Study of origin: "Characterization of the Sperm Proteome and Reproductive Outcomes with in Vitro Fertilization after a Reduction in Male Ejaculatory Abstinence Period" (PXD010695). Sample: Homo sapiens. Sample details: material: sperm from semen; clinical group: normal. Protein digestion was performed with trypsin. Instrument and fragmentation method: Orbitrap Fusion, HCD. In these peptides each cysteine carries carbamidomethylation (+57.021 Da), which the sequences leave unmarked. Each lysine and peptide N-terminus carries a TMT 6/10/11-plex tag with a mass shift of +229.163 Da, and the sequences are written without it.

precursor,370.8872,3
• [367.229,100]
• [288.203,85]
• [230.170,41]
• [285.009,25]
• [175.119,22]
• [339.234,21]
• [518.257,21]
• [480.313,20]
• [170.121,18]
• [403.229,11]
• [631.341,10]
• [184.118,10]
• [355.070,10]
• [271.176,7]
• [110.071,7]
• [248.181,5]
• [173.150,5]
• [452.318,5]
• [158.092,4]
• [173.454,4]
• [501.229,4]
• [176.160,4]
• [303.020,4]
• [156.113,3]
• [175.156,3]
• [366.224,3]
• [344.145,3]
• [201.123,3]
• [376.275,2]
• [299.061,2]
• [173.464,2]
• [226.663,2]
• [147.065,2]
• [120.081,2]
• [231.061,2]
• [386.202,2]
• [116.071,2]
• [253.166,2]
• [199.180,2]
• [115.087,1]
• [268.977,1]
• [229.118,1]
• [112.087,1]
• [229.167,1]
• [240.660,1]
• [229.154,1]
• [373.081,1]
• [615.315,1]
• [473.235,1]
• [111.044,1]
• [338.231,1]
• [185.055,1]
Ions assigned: 110.07 = H immonium; 112.09 = R-NH3 immonium; 158.09 = y(1)-NH3; 175.12 = y(1); 184.12 = b(1)(2+); 201.12 = internal-LD-CO; 229.12 = internal-LD; 230.17 = cleaved tag; 231.06 = internal-DD; 240.66 = b(2)(2+); 271.18 = y(2)-NH3; 288.20 = y(2); 339.23 = a(1); 344.15 = internal-LDD; 367.23 = b(1); 386.20 = y(3)-NH3; 403.23 = y(3); 452.32 = a(2); 480.31 = b(2); 501.23 = y(4)-NH3; 518.26 = y(4); 631.34 = y(5)
Proposed peptide: HILDDIR
Assignment confidence: very strong
Elemental formula: C46[13C]4H84N13[15N]O14
Theoretical neutral mass: 1109.6396 Da
Error: +0.2 ppm
Share of listed intensity explained: 77%
Bond coverage: 6 of 6
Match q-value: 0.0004
Protein match: Sperm acrosome-associated protein 5 (SPACA5, Q96QH8)
Order not shown by the fragments: none